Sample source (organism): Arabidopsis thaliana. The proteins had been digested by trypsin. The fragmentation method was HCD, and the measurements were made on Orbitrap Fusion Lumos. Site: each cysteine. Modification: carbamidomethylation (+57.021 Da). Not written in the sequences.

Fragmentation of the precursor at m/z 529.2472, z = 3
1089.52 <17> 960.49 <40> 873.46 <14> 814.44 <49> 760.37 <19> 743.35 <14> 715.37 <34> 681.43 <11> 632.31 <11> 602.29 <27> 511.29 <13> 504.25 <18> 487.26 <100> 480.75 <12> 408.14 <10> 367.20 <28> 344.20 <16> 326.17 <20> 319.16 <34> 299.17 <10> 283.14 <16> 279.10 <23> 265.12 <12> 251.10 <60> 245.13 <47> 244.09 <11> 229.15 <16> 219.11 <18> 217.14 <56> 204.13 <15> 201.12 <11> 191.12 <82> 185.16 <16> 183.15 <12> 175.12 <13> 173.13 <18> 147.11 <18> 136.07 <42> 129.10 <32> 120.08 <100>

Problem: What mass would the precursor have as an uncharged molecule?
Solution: With 1.00728 as the proton mass, (m/z − 1.00728) × 3 = 1584.720 Da.

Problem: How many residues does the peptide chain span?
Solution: 13 amino acid residues.

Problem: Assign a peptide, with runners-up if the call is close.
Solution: AFDYESLQQHGYK
Confidence: confident, 99%

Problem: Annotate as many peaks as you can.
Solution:
| m/z | ion |
|---|---|
| 120.08 | F immonium |
| 129.10 | y1-H2O |
| 136.07 | Y immonium |
| 147.11 | y1 |
| 191.12 | a2 |
| 219.11 | b2 |
| 367.20 | y3 |
| 408.14 | int. DYE |
| 480.75 | y8++ |
| 504.25 | y4 |
| 632.31 | y5 |
| 743.35 | y6-NH3 |
| 760.37 | y6 |
| 873.46 | y7 |
| 960.49 | y8 |
| 1089.52 | y9 |
Further peaks fit a co-eluting peptide: MLVLDPSQR (2+, m/z 529.79): y1 175.12, b2 245.13, b3 344.20, y4 487.26, y5 602.29, y6 715.37, y7 814.44